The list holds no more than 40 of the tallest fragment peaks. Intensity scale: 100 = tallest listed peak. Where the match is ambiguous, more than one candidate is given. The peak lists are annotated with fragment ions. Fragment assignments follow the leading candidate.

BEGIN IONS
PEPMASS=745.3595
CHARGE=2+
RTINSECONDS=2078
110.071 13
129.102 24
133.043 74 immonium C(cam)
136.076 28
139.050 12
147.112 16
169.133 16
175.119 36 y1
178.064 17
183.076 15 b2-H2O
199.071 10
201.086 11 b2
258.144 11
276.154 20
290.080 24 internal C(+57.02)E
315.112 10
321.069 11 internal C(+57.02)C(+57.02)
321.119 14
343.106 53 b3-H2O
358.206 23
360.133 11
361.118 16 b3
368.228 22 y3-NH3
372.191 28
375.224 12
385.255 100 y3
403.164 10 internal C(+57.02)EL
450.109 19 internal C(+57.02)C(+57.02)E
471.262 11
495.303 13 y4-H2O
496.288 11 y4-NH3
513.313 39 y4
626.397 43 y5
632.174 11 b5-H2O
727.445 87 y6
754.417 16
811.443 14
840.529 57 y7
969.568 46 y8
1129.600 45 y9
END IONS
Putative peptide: EAC(+57.02)C(+57.02)ELTLQPLR
Est. probability: 99%
Runners-up: nothing close
Modified residues: carbamidomethylation on C3 and carbamidomethylation on C4
Formula: C61H104N18O21S2
Calculated monoisotopic mass: 1488.7065 Da
Mass error: -1.4 ppm
Protein: Uroporphyrinogen decarboxylase (UROD, P06132)
Protein's organism: Homo sapiens

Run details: Organism(s): Homo sapiens. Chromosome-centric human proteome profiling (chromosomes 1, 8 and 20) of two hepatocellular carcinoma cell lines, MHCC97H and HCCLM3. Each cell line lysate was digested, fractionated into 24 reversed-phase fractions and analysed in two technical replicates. Sample details: run type: fraction series; strain: HCCLM3; material: cells; health: hepatocellular carcinoma; method: Q Exactive, data-dependent LC-MS/MS. Fragmentation mode: HCD.